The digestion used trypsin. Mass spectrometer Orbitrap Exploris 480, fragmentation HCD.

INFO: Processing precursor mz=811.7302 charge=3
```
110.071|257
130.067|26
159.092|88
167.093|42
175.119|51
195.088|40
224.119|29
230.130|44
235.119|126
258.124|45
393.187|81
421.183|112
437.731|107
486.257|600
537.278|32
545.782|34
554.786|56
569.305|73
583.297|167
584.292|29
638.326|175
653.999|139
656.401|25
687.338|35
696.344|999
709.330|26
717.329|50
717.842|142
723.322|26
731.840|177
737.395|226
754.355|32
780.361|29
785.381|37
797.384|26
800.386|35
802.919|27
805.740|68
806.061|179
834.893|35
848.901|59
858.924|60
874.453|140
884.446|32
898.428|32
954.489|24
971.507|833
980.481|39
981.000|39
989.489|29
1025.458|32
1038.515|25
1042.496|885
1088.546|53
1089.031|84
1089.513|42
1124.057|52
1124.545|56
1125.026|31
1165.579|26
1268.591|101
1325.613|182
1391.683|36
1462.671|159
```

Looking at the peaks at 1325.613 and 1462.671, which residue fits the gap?
The step is 137.058; histidine (H) has residue mass 137.059 and matches it.

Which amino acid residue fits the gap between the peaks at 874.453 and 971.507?
Gap: 97.054 | Match: proline (P) | Residue mass: 97.053

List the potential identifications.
{"WATDSRPIDPEGHPHVTQFSR": "99%"}

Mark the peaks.
110.071 immonium H; 159.092 immonium W; 167.093 internal GH-CO; 175.119 y1; 195.088 internal GH; 230.130 a2; 235.119 internal HP; 258.124 b2; 421.183 internal PEGH; 437.731 y7 2+; 486.257 y8 2+; 537.278 y4; 545.782 y9-H2O 2+; 554.786 y9 2+; 583.297 y10 2+; 638.326 y5; 687.338 y12-H2O 2+; 696.344 y12 2+; 717.329 b6; 723.322 b13-NH3 2+; 731.840 b13 2+; 737.395 y6; 780.361 b14 2+; 848.901 b15 2+; 858.924 y15 2+; 874.453 y7; 898.428 b16 2+; 971.507 y8; 1042.496 b9; 1124.057 y20 2+; 1165.579 y10; 1268.591 b11; 1325.613 b12; 1391.683 y12; 1462.671 b13

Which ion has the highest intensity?
m/z 696.344 = y12 2+; the last 12 residues (PEGHPHVTQFSR), charge 2+.

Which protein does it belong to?
Queuine tRNA-ribosyltransferase (tgt, B2UMR2), residues 298 to 318.

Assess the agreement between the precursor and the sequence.
Theory gives m/z 811.7280; the error is then +2.7 ppm.